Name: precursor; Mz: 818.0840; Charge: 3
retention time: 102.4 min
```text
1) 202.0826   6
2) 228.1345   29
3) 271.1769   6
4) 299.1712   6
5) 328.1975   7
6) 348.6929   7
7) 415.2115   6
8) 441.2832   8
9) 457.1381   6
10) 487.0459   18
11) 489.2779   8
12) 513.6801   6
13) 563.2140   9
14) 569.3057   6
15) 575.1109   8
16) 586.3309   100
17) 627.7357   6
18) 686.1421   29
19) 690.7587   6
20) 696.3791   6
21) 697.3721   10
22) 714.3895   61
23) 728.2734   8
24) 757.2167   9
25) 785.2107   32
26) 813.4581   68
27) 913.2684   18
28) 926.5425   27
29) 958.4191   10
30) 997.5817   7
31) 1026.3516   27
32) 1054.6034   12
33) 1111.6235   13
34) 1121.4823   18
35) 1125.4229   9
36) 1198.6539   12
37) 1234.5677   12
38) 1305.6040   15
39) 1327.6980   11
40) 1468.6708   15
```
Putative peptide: GGLAGLTLTSLYALYNNWEHMK (0.90)
Precursor mass error: +1.8 ppm | Taxon: Mus musculus | Measured neutral mass: 2451.230 Da | Residues the ladder does not order: G1-L3, G5-L11, N16-E19, H20-K22
Fragment assignments:
```text
1) 202.0826   6 "unknown"
2) 228.1345   29 "b3"
3) 271.1769   6 "a4"
4) 299.1712   6 "b4"
5) 328.1975   7 "unknown"
6) 348.6929   7 "unknown"
7) 415.2115   6 "y3"
8) 441.2832   8 "unknown"
9) 457.1381   6 "unknown"
10) 487.0459   18 "unknown"
11) 489.2779   8 "unknown"
12) 513.6801   6 "unknown"
13) 563.2140   9 "unknown"
14) 569.3057   6 "unknown"
15) 575.1109   8 "unknown"
16) 586.3309   100 "unknown"
17) 627.7357   6 "unknown"
18) 686.1421   29 "unknown"
19) 690.7587   6 "unknown"
20) 696.3791   6 "unknown"
21) 697.3721   10 "unknown"
22) 714.3895   61 "unknown"
23) 728.2734   8 "unknown"
24) 757.2167   9 "unknown"
25) 785.2107   32 "unknown"
26) 813.4581   68 "unknown"
27) 913.2684   18 "unknown"
28) 926.5425   27 "unknown"
29) 958.4191   10 "y7"
30) 997.5817   7 "unknown"
31) 1026.3516   27 "unknown"
32) 1054.6034   12 "unknown"
33) 1111.6235   13 "unknown"
34) 1121.4823   18 "y8"
35) 1125.4229   9 "unknown"
36) 1198.6539   12 "unknown"
37) 1234.5677   12 "y9"
38) 1305.6040   15 "y10"
39) 1327.6980   11 "unknown"
40) 1468.6708   15 "y11"
```

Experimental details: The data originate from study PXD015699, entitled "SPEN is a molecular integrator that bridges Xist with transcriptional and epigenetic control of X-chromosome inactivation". The specimen is from Mus musculus. The sample: material: nuclear extract; extract: GFP-trap immunoprecipitate. Protease used: trypsin. Fragmentation by HCD; spectra measured on Q Exactive HF-X.